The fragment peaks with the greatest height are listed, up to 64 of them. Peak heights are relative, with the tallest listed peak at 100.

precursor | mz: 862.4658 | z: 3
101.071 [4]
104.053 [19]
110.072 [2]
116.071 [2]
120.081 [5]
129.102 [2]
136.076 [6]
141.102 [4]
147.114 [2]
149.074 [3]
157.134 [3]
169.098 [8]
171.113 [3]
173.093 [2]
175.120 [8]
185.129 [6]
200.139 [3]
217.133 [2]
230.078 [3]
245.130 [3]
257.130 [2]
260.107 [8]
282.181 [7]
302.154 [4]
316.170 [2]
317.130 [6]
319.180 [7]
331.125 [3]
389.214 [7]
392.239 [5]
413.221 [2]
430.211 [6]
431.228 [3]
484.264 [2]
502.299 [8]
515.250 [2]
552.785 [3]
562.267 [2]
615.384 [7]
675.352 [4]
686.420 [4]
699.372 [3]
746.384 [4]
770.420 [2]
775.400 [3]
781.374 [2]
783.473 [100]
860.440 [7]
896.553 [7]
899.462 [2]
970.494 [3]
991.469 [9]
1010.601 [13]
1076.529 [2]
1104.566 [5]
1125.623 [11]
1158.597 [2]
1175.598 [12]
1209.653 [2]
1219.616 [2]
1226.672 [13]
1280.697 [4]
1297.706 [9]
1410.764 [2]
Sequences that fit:
1) IGMQPFSVMLALATDNLPAIIE(+14.02)AR	fairly confident
Modified residues: methylation on E22
Molecular formula: C116H193N29O33S2
Error: -0.1 ppm
Matched intensity: 84%
Source protein: Uncharacterized HTH-type transcriptional regulator YcbG (ycbG, P42239)
Measured neutral mass: 2584.376 Da
Assigned peaks:
ion	m/z
y7	783.473
M immonium	104.053
y9	1010.601
y11	1226.672
b11	1175.598
y10	1125.623
y12	1297.706
b9	991.469
y4	502.299
internal-MQ	260.107
y1	175.120
internal-PA	169.098
internal-LPA	282.181
y5	615.384
y8	896.553
y3	389.214
b8	860.440
b4	430.211
internal-GMQ	317.130
internal-LA	185.129
y7++	392.239
F immonium	120.081
b10	1104.566
Q immonium	101.071
b3	302.154
internal-PFSVML	675.352
y6	686.420
y12-NH3	1280.697
internal-PA-CO	141.102
internal-PFSV	431.228
internal-PF	245.130
b2	171.113
internal-DN	230.078
internal-TDN	331.125
internal-LA-CO	157.134
internal-PF-CO	217.133
internal-PFSVM	562.267
internal-MLA	316.170
y11-NH3	1209.653
internal-AT	173.093

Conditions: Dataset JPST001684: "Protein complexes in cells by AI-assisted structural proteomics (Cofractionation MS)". Taxon: Bacillus subtilis subsp. subtilis str. 168. Experimental condition: strain: 168. Protease used: trypsin. The data come from Q Exactive.